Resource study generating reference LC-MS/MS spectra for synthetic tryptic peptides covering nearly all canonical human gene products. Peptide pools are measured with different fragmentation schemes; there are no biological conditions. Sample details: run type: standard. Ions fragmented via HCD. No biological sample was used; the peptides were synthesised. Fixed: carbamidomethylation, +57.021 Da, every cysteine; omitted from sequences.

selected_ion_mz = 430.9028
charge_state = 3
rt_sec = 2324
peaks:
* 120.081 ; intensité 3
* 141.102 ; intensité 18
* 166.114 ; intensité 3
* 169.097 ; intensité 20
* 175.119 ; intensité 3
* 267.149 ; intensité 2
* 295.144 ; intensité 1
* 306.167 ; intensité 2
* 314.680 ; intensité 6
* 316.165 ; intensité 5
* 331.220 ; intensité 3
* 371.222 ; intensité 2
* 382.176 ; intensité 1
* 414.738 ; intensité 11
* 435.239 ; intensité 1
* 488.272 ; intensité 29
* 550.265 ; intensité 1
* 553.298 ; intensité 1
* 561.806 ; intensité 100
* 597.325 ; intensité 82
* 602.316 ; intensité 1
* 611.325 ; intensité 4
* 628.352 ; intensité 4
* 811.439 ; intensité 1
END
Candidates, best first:
1) PAFFSLPAERR [0.99]
Modified residues: none
Formula: C60H91N17O15
Calculated monoisotopic mass: 1289.6881 Da
Mass error: -1.1 ppm
Backbone bonds with an ion: 8 of 10
Measured neutral mass: 1289.687 Da
Stretches of unproven order: P7-E9
Peak labels: 561.806 (y9(2+)), 597.325 (y10(2+)), 488.272 (y8(2+)), 169.097 (b2), 141.102 (a2), 414.738 (y7(2+)), 314.680 (y5(2+)), 316.165 (b3), 628.352 (y5), 611.325 (y5-17), 331.220 (y2), 166.114 (y2(2+)), 120.081 (immonium F), 175.119 (y1), 267.149 (internal-FF-28), 371.222 (y6(2+)), 306.167 (y5-17(2+)), 382.176 (internal-FFS), 553.298 (y9-17(2+)), 550.265 (b5), 295.144 (internal-FF), 811.439 (y7-17)